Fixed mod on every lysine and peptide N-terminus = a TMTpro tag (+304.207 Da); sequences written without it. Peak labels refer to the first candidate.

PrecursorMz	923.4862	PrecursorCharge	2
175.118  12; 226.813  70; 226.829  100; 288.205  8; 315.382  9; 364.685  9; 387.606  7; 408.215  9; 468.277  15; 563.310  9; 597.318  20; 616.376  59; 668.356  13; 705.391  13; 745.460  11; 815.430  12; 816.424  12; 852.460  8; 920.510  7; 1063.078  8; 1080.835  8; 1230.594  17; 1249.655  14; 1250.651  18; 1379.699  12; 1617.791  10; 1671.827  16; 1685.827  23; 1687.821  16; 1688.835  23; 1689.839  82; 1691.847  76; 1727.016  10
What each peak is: 175.118: y1, 288.205: y2, 616.376: y5, 1249.655: y11, 468.277: b1, 597.318: b2, 668.356: b3, 815.430: b4, 1230.594: b8, 1250.651: y11+i
ID: YQ[+0.9840]AFTQADLTNLR
Certainty: 99%
PTMs: deamidation on Q2; Formula: C76[13C]7H129N19[15N]2O26; Explained intensity: 26%; Backbone bonds with an ion: 7 of 12; Observed mass: 1844.958 Da

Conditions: Peptides were produced with trypsin as the protease. Measured on Orbitrap Fusion Lumos.